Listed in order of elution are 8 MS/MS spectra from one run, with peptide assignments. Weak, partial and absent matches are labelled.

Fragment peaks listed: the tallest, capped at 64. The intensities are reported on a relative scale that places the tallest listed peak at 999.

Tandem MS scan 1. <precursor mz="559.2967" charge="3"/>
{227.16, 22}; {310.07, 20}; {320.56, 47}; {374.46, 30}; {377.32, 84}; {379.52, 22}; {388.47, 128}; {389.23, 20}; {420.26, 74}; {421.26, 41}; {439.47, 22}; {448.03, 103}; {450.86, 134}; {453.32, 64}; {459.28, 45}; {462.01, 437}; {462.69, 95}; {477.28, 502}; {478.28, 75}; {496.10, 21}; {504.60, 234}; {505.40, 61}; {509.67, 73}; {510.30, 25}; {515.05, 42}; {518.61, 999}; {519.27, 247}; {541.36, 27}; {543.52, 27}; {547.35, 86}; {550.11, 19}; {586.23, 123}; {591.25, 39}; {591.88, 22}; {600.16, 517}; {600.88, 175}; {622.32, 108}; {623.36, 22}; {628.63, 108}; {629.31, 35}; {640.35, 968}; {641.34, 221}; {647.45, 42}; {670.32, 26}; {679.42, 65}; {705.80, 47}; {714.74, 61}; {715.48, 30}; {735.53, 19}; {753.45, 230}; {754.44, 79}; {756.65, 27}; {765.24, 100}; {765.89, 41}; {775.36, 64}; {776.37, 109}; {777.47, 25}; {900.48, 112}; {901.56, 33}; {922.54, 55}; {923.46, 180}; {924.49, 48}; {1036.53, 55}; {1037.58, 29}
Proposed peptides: {"LHGLPEQ(+0.98)FLYGTATK": 0.90}
Share of listed intensity explained: 72%
Assigned peaks: 420.26 (y4), 477.28 (y5), 640.35 (y6), 753.45 (y7), 377.32 (y7++), 900.48 (y8), 450.86 (y8++), 647.45 (b6), 776.37 (b7), 388.47 (b7++), 923.46 (b8), 462.01 (b8++), 1036.53 (b9), 518.61 (b9++), 600.16 (b10++), 679.42 (b12++), 765.24 (b14++), 459.28 (y5-H2O), 622.32 (y6-H2O), 628.63 (y11++ or b11++), 478.28 (y5 M+1), 641.34 (y6 M+1), 754.44 (y7 M+1), 777.47 (b7 M+1), 901.56 (y8 M+1), 924.49 (b8 M+1), 1037.58 (b9 M+1)

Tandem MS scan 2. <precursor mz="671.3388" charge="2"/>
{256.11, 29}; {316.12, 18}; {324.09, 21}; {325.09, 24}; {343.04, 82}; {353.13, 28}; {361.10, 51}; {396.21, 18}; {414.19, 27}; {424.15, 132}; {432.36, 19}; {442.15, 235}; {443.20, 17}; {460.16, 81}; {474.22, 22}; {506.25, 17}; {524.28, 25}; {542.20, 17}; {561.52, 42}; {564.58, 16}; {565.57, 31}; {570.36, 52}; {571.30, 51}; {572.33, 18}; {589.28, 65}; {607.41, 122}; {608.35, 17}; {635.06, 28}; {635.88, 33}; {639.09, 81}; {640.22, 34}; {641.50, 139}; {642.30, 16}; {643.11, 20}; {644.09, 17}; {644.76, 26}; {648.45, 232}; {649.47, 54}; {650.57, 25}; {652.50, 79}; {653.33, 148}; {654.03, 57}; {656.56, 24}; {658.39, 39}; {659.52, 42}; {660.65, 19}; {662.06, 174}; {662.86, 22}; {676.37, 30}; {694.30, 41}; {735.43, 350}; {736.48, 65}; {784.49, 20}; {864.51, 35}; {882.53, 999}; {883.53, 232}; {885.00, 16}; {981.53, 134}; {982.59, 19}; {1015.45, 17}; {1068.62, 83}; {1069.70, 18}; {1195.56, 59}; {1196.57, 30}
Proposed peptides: {"DSASVFSPSFGLK": 0.99}
Share of listed intensity explained: 70%
Assigned peaks: 648.45 (y6), 735.43 (y7), 882.53 (y8), 981.53 (y9), 1068.62 (y10), 570.36 (y11++), 361.10 (b4), 460.16 (b5), 607.41 (b6), 694.30 (b7), 1195.56 (b12), 864.51 (y8-H2O), 256.11 (b3-H2O), 343.04 (b4-H2O), 442.15 (b5-H2O), 589.28 (b6-H2O), 676.37 (b7-H2O), 662.06 (prec-H2O++), 443.20 (b5-H2O M+1), 608.35 (b6 M+1), 649.47 (y6 M+1), 736.48 (y7 M+1), 883.53 (y8 M+1), 982.59 (y9 M+1), 1069.70 (y10 M+1), 1196.57 (b12 M+1)

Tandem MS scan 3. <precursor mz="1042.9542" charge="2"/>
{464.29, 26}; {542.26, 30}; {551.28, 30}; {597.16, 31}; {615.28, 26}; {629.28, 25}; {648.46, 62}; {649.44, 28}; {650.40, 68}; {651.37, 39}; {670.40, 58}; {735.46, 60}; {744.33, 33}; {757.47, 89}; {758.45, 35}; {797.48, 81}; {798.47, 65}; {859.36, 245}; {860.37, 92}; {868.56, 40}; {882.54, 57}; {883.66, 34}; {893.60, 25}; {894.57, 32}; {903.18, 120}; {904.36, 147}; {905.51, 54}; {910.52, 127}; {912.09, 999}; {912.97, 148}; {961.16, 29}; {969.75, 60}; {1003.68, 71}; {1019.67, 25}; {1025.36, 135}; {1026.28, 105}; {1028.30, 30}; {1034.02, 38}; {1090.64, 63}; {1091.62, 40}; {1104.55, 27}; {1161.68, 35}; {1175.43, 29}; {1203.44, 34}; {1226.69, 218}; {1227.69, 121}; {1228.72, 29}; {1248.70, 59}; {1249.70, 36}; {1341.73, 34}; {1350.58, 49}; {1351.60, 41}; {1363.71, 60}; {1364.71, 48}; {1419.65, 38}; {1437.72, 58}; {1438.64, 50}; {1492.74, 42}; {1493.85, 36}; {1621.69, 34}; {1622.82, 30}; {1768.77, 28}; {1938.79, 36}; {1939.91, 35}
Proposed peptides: {"FDSNEEDSASVFSPSFGLK with a sodium ion in place of a proton (+21.982 Da) (unlocalised)": 0.90}
Assigned peaks: 551.28 (y5), 648.46 (y6), 735.46 (y7), 882.54 (y8), 1226.69 (y12), 1341.73 (y13), 1492.74 (y14), 868.56 (y16++), 912.09 (y17++), 744.33 (b6), 859.36 (b7), 1104.55 (b10), 1203.44 (b11), 1350.58 (b12), 1437.72 (b13), 1621.69 (b15), 1768.77 (b16), 1938.79 (b18), 903.18 (y17-H2O++), 1419.65 (b13-H2O), 1034.02 (prec-H2O++), 649.44 (y6 M+1), 860.37 (b7 M+1), 883.66 (y8 M+1), 1227.69 (y12 M+1), 1351.60 (b12 M+1), 1438.64 (b13 M+1), 1493.85 (y14 M+1), 1622.82 (b15 M+1), 1939.91 (b18 M+1)

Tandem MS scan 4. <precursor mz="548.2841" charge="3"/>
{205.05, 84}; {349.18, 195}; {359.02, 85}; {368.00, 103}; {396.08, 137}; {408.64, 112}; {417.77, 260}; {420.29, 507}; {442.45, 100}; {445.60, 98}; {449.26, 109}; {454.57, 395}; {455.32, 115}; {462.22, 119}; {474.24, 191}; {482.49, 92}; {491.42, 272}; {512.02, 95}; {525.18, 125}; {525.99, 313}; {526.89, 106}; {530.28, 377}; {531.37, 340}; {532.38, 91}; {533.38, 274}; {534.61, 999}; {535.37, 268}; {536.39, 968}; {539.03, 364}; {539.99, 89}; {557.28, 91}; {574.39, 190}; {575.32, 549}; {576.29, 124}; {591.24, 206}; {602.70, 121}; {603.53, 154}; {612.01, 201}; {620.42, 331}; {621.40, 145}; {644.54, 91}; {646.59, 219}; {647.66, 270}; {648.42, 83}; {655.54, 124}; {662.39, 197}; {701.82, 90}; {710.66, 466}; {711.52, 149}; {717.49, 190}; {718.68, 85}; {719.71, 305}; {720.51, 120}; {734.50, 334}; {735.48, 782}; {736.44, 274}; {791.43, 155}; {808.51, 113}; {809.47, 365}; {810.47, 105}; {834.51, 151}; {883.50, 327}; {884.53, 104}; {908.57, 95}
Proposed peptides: {"GFQ(+0.98)QISFVN(+0.98)SIATTK": 0.60, "GFQQ(+0.98)ISFVN(+0.98)SIATTK": 0.35}
These differ only in where the modification sits.
Assigned peaks (top candidate): 349.18 (y3), 420.29 (y4), 533.38 (y5), 620.42 (y6), 735.48 (y7), 834.51 (y8), 417.77 (y8++), 491.42 (y9++), 534.61 (y10++), 655.54 (y12++), 719.71 (y13++), 462.22 (b4), 575.32 (b5), 662.39 (b6), 809.47 (b7), 908.57 (b8), 454.57 (b8++), 557.28 (b5-H2O), 791.43 (b7-H2O), 576.29 (b5 M+1), 621.40 (y6 M+1), 736.44 (y7 M+1), 810.47 (b7 M+1)

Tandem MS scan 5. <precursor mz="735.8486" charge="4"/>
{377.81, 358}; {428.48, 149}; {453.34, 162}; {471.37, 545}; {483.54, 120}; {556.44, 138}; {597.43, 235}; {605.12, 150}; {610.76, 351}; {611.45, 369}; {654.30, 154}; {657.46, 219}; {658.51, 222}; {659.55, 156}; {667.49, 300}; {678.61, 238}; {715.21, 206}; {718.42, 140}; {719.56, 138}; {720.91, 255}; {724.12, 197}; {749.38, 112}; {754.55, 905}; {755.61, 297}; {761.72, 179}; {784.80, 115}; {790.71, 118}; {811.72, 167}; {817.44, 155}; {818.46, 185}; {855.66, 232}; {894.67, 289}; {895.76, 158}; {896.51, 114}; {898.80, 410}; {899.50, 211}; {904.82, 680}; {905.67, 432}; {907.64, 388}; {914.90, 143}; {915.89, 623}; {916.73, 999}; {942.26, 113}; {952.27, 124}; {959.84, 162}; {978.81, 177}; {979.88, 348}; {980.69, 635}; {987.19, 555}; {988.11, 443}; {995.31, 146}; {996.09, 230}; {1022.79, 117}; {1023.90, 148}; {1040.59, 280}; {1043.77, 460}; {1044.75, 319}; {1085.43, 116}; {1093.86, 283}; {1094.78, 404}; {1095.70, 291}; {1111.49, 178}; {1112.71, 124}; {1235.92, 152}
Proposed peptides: {"VEFDEEFSGAPVEGAGEEALTPSVPINK, carrying a sodium ion in place of a proton (+21.982 Da) at an undetermined site": 0.40, "something else": 0.60}
Assigned peaks: 471.37 (y4), 657.46 (y6), 754.55 (y7), 377.81 (y7++), 855.66 (y8), 428.48 (y8++), 817.44 (y16++), 915.89 (y18++), 979.88 (y20++), 749.38 (b6), 896.51 (b7), 1040.59 (b9), 1111.49 (b10), 811.72 (b16++), 987.19 (b19++), 1043.77 (b20++), 1235.92 (b24++), 453.34 (y4-H2O), 755.61 (y7 M+1)

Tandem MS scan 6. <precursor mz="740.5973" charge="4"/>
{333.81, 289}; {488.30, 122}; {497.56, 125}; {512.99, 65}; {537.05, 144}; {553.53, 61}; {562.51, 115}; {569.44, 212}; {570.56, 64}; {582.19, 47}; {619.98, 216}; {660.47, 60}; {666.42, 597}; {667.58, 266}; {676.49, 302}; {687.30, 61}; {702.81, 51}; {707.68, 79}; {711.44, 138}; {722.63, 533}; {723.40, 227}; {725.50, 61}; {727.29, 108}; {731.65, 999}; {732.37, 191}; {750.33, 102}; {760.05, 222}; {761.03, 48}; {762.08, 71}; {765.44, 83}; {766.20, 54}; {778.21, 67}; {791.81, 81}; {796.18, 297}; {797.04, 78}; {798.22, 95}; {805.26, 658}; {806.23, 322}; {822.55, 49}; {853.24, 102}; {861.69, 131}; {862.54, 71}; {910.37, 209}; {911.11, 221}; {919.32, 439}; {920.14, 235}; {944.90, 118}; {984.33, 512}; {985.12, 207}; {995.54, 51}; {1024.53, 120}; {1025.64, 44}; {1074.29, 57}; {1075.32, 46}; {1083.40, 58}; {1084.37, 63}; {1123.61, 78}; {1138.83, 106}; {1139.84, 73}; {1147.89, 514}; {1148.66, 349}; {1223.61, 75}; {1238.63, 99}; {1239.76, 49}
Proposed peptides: {"KTSFDQDSDVDIFPSDFPTEPPSLPR plus a sodium ion in place of a proton (+21.982 Da), site not determined": 0.90}
Assigned peaks: 569.44 (y5), 666.42 (y6), 333.81 (y6++), 497.56 (y9++), 731.65 (y13++), 805.26 (y14++), 861.69 (y15++), 919.32 (y16++), 822.55 (b7), 1024.53 (b9), 512.99 (b9++), 562.51 (b10++), 1238.63 (b11), 619.98 (b11++), 676.49 (b12++), 750.33 (b13++), 798.22 (b14++), 984.33 (b17++), 1147.89 (b20++), 570.56 (y5 M+1), 667.58 (y6 M+1), 1025.64 (b9 M+1), 1239.76 (b11 M+1)

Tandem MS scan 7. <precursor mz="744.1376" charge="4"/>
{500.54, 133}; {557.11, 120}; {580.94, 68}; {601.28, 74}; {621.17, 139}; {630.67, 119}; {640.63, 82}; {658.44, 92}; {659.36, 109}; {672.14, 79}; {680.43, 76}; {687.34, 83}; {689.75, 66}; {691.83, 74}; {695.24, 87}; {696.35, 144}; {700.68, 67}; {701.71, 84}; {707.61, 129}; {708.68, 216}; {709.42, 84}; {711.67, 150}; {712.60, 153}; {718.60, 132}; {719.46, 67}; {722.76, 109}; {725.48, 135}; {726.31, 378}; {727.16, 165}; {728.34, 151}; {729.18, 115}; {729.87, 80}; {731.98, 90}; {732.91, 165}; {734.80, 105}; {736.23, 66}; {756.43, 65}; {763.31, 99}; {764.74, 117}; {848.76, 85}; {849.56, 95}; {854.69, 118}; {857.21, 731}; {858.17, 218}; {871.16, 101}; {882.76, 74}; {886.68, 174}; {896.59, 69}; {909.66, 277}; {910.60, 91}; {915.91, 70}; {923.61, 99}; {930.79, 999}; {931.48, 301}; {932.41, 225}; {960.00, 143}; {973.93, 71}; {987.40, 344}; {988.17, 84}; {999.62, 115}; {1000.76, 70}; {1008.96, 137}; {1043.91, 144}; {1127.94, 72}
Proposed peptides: {"VEKVYVPALIFGQLLTSSN(+0.98)YDDDEKK picked at isotope +1": 0.80, "VEKVYVPALIFGQ(+0.98)LLTSSNYDDDEKK picked at isotope +1": 0.05, "something else": 0.15}
Assigned peaks (top candidate): 857.21 (y15++), 930.79 (y16++), 987.40 (y17++), 1127.94 (y20++), 718.60 (b6), 999.62 (b9), 500.54 (b9++), 557.11 (b10++), 630.67 (b11++), 886.68 (b16++ or b8), 719.46 (b6 M+1), 1000.76 (b9 M+1)

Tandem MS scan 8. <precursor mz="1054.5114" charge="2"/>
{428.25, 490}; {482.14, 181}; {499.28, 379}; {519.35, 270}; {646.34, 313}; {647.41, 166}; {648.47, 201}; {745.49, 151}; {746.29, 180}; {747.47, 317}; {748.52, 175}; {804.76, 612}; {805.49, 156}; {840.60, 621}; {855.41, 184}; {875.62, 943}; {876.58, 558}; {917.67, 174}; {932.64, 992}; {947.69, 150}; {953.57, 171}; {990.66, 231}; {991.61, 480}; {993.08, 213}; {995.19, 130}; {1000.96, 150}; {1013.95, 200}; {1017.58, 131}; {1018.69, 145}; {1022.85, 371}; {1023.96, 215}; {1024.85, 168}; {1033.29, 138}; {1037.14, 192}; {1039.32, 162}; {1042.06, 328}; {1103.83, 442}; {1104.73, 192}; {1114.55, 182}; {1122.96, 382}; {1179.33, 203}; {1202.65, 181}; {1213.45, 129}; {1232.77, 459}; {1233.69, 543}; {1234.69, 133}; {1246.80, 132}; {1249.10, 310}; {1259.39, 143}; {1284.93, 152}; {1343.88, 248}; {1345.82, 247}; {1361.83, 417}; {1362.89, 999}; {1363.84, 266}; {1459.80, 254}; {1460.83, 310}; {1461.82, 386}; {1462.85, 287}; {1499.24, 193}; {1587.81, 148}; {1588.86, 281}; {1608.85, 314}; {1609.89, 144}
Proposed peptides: {"EDLAAFVEELDKVESQ(+0.98)ER": 0.75, "something else": 0.25}
Assigned peaks: 748.52 (y6), 991.61 (y8), 1233.69 (y10), 1362.89 (y11), 1461.82 (y12), 1608.85 (y13), 840.60 (y14++), 932.64 (y16++), 647.41 (b6), 875.62 (b8), 1232.77 (b11), 1459.80 (b13), 1588.86 (b14), 1234.69 (y10 M+1), 1363.84 (y11 M+1), 1462.85 (y12 M+1), 1609.89 (y13 M+1)

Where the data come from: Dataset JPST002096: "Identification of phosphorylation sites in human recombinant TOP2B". The sample is from Homo sapiens. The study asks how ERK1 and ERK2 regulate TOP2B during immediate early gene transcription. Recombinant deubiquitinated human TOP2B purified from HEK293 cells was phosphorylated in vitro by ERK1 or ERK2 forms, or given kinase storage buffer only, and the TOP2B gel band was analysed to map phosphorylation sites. In vitro kinase assay, SDS-PAGE, TOP2B band excised; in-gel reduction (TCEP), alkylation (iodoacetamide), trypsin digestion; nano C18 LC, 60 min gradient; LTQ-Orbitrap Velos Pro, positive mode, top-10 data-dependent CID; Mascot phosphosite search. Sample conditions: strain: HEK293 (protein source); material: recombinant deubiquitinated TOP2B protein, gel band; treatment: none (ERK storage buffer); method: nano C18 LC-MS/MS, LTQ-Orbitrap Velos Pro, CID top-10. Peptides were generated by digestion with trypsin. The peptide ions were fragmented by CID. Fragment m/z values are accurate only to about 0.5.